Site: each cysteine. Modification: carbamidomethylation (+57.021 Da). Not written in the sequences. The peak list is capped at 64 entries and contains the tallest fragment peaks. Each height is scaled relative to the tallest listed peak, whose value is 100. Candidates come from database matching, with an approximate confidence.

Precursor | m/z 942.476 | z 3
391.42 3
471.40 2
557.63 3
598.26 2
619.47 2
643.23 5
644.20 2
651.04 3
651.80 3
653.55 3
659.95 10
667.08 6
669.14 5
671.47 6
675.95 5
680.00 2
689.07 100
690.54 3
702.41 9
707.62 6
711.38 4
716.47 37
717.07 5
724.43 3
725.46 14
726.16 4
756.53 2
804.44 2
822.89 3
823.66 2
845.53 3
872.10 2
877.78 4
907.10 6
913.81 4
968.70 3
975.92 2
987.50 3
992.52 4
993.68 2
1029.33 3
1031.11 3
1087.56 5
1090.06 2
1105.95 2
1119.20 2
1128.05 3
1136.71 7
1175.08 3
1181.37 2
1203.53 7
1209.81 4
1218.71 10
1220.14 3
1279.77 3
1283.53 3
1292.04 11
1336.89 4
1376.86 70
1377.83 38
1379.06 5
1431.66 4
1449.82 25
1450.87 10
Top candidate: SRVQCVFDVSGTLPPEEASLVYFPK, highly likely
Modified residues: only the fixed ones | Elemental formula: C128H197N31O39S | Calculated monoisotopic mass: 2824.4106 Da | Matched intensity: 68% | Bonds covered: 8 of 24 | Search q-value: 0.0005 | Protein match: Olfactomedin-like protein 3 (OLFML3, Q25C36) | Organism: Gallus gallus | Neutral mass: 2824.406 Da | Residues whose order the peaks leave open: S1-Q4, C5-D8, V9-T12, P15-L20, F23-K25
Assigned peaks:
391.42,y(3)
471.40,b(4)
653.55,y(5)
659.95,b(12)-H2O²⁺
669.14,b(12)²⁺
689.07,y(12)²⁺
702.41,a(6)
716.47,b(13)-H2O²⁺
725.46,b(13)²⁺
992.52,b(8)
993.68,b(8) 13C
1136.71,b(21)²⁺
1279.77,y(11)
1292.04,y(23)²⁺ or b(23)²⁺
1336.89,b(12)
1376.86,y(12)
1377.83,y(12) 13C
1449.82,b(13)
1450.87,b(13) 13C

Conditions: The biological source of the sample is Gallus gallus. Proteins were digested with trypsin. Note that the instrument was LTQ Orbitrap Velos. Low-resolution MS/MS; allow 0.5 m/z on fragment masses.